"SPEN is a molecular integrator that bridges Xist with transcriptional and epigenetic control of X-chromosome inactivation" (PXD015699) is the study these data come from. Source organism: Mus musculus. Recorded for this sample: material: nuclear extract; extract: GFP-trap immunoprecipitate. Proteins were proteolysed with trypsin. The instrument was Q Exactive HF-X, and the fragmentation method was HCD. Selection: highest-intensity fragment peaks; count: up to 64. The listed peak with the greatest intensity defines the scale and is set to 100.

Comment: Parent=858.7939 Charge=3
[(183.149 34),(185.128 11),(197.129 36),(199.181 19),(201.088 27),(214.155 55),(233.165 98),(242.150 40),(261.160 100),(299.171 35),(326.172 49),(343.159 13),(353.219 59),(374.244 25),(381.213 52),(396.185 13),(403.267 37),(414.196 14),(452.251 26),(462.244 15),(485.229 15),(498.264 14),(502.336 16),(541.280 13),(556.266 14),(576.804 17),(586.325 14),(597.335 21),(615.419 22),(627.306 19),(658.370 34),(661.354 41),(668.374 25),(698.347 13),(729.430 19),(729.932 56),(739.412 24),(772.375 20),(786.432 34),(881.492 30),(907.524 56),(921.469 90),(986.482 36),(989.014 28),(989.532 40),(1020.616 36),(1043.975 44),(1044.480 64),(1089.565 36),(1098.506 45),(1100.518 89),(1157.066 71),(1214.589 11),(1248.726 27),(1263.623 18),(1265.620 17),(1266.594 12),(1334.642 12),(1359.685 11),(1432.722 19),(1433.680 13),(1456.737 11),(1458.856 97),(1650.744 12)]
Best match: QLGVAESESSGAPIDLLYELVKQK (90%)
Molecular formula: C114H188N28O39
Theoretical neutral mass: 2573.3588 Da
Error: +0.4 ppm
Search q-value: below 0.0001
Protein match: Protein Wiz (Wiz, O88286)
Residues: 928-951
Protein's organism: Mus musculus
Measured neutral mass: 2573.360 Da
Order taken from the database: Q1-L2, V4-A12, P13-I14, D15-L16, Y18-E19, K22-K24
Explained peaks: 214.155 a2, 242.150 b2, 299.171 b3, 326.172 internal PID, 381.213 b4-NH3, 403.267 y3, 452.251 b5-NH3, 502.336 y4, 615.419 y5, 729.932 y12²⁺, 907.524 y7, 1020.616 y8, 1098.506 b12-H2O, 1248.726 y10, 1458.856 y12